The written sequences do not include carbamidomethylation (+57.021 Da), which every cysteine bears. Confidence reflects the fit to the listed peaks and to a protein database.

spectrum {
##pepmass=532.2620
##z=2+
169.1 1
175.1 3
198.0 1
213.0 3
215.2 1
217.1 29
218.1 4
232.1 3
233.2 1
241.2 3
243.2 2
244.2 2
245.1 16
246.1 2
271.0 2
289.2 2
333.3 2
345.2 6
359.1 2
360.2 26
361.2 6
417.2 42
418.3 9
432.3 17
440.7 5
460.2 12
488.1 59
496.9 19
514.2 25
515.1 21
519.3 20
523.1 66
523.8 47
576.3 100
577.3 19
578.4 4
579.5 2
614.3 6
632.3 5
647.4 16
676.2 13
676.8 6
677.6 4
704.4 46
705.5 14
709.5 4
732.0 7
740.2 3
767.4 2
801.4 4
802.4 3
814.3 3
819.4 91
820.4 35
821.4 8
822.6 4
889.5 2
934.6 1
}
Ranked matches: {"[Delta:H(2)C(2)]-AFDGAGSSLGR": "85%"}
Monoisotopic mass: 1062.5094 Da; Precursor error: +0.0 ppm; Share of listed intensity explained: 74%; Bonds covered: 9 of 10; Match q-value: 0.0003; Protein: RelA-associated inhibitor (PPP1R13L, Q8WUF5); Order not fixed by the main ion series: A1-F2
Ions assigned:
175.1: y1+
217.1: a2+
232.1: y2+
245.1: b2+
345.2: y3+
360.2: b3+
361.2: b3+ iso1
417.2: b4+
418.3: b4+ iso1
432.3: y4+
488.1: b5+
519.3: y5+
523.1: precursor-H2O++
576.3: y6+
577.3: y6+ iso1
614.3: b7-H2O+
632.3: b7+
647.4: y7+
704.4: y8+
705.5: y8+ iso1
801.4: y9-H2O+
814.3: b9-H2O+
819.4: y9+
820.4: y9+ iso1

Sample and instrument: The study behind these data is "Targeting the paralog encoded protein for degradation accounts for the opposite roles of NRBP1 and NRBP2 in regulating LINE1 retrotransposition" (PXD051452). Organism: Homo sapiens. The sample was digested using trypsin. Fragment m/z values are accurate only to about 0.5.